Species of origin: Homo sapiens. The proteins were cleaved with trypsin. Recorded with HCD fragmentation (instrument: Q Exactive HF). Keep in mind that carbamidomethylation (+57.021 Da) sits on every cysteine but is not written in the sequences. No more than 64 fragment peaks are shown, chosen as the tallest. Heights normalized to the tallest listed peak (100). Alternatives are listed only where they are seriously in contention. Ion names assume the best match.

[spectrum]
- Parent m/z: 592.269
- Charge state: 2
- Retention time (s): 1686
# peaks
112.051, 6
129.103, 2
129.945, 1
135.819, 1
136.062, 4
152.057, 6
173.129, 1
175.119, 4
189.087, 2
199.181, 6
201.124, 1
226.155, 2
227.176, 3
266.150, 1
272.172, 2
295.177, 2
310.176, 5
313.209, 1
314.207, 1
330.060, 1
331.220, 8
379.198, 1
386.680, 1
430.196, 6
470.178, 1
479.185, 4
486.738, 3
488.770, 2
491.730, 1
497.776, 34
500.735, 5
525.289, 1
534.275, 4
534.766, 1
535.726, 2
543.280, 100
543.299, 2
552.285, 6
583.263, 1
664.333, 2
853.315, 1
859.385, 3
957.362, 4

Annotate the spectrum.
175.119 is y1; 331.220 is y2; 543.299 is y4; 957.362 is y7; 479.185 is y7++; 535.726 is y8++; 227.176 is b2; 314.207 is b3; 853.315 is b7; 313.209 is y2-H2O; 525.289 is y4-H2O; 386.680 is y6-H3PO4++; 859.385 is y7-H3PO4; 430.196 is y7-H3PO4++; 470.178 is y7-H2O++; 486.738 is y8-H3PO4++; 199.181 is a2; 543.280 is precursor-H3PO4++; 583.263 is precursor-H2O++; 173.129 is internal-LS-CO; 201.124 is internal-LS

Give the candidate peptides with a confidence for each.
ILSCS[Phospho]PDRR (0.99)

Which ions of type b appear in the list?
b2, b3 and b7.